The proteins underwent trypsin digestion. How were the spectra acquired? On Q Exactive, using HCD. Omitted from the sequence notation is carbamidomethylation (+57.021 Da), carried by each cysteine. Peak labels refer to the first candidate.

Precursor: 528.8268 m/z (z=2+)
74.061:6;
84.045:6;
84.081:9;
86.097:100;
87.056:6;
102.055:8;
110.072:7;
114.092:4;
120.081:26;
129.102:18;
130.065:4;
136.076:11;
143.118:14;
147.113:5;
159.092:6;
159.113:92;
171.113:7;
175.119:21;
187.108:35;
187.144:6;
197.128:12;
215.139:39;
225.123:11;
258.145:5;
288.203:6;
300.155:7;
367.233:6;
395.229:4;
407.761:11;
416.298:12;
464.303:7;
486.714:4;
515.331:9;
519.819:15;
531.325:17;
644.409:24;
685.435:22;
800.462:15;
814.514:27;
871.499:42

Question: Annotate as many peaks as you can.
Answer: y(1) +R at 175.119, y(2) +I at 288.203, y(3) +K at 416.298, y(4) +D at 531.325, y(5) +L at 644.409, y(7) +GL at 814.514, y(7)++ at 407.761, y(8)++ +L at 464.303, b(3) +ELG at 300.155, b(2)-H2O at 225.123, b(4)-H2O at 395.229, a(1) at 102.055, a(2) at 215.139, precursor-H2O++ at 519.819, int LG-CO at 143.118, int LG at 171.113, imm. E-H2O at 84.045, imm. K-NH3 at 84.081, imm. L/I at 86.097

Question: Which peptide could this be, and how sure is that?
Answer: ELGLLDKIR
Assignment confidence: 0.99

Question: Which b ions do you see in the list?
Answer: b3.

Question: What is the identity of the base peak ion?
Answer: Ion: imm. L/I. m/z: 86.097. Corresponds to the immonium ion of leucine or isoleucine.

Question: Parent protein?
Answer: FprA family A-type flavoprotein (HA285_05680, A0A7J4MWI1, Methanothermobacter thermautotrophicus), residues 219 to 227.

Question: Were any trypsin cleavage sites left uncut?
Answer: No cut occurred after K7, so the count is 1.